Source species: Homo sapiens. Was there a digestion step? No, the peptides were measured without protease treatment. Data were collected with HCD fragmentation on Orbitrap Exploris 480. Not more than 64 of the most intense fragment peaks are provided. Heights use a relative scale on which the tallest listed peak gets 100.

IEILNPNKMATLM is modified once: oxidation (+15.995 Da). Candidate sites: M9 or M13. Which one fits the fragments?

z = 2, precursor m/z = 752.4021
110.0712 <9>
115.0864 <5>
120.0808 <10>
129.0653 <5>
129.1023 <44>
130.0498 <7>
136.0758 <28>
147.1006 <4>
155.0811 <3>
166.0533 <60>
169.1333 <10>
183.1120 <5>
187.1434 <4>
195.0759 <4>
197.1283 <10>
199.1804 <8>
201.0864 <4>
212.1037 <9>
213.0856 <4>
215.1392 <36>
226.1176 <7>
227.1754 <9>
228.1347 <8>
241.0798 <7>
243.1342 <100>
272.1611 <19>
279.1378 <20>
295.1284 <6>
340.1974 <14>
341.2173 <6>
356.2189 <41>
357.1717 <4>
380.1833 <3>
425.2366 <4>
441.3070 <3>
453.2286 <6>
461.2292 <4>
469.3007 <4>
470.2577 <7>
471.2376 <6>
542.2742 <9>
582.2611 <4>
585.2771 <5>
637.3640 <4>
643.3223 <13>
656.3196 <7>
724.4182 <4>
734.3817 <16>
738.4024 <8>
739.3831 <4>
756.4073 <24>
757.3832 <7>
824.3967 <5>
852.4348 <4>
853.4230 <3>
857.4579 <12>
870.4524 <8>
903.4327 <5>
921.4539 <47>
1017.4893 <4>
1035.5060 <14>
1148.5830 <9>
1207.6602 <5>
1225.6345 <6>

The modification must be on M13, not on M9, to fit y1 at 166.0533, y2 at 279.1378 and y3 at 380.1833. Modification site M13, peptide IEILNPNKMATLM[Oxidation].

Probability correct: 0.99
Peak identities: 166.05 = y1, 199.18 = int. IL-CO, 212.10 = int. NP, 215.14 = a2, 227.18 = int. IL, 228.13 = int. LN, 243.13 = b2, 279.14 = y2, 340.20 = int. PNK, 341.22 = int. ILN, 356.22 = b3, 380.18 = y3, 441.31 = a4, 461.23 = y8++, 469.30 = b4, 470.26 = int. EILN, 471.24 = int. PNKM, 542.27 = int. PNKMA, 582.26 = y5, 643.32 = int. PNKMAT, 824.40 = y7, 857.46 = y8-CH4SO, 903.43 = y8-H2O, 921.45 = y8, 1017.49 = y9-H2O, 1035.51 = y9, 1148.58 = y10, 1207.66 = b11-H2O